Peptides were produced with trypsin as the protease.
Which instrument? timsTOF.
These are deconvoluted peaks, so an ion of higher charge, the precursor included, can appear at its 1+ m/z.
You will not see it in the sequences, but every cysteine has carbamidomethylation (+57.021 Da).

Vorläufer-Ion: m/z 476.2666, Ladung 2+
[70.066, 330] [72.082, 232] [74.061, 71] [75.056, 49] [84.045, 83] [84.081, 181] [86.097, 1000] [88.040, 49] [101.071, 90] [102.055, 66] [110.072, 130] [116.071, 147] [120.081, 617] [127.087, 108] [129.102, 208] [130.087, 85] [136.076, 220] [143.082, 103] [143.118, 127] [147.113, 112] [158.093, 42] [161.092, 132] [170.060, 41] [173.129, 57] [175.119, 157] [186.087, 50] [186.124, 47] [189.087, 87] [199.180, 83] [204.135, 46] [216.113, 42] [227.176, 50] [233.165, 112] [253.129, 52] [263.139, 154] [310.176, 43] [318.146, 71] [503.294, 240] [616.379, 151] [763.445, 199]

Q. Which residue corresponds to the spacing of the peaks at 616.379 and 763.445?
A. gap=147.066; residue=phenylalanine (F); residue mass=147.068

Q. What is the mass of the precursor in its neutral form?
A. The neutral mass is 950.519 Da, from (m/z − 1.00728) × 2.

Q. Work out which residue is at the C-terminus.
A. Arginine, symbol R.

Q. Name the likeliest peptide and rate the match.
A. STFINTLR
Assignment confidence: 99%

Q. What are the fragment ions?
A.
immonium L/I 86.097
immonium F 120.081
y4+ 503.294
y6+ 763.445
y1+ 175.119
y5+ 616.379
a2+ 161.092
b2+ 189.087
immonium T 74.061
b3-H2O+ 318.146
y1-NH3+ 158.093

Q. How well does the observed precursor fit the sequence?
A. The error is +0.1 ppm relative to the theoretical m/z of 476.2665.

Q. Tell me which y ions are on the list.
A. y1, y4, y5 and y6.

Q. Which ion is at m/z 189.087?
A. The ion at m/z 189.087 is b2+, corresponding to the first 2 residues (ST), charge 1+.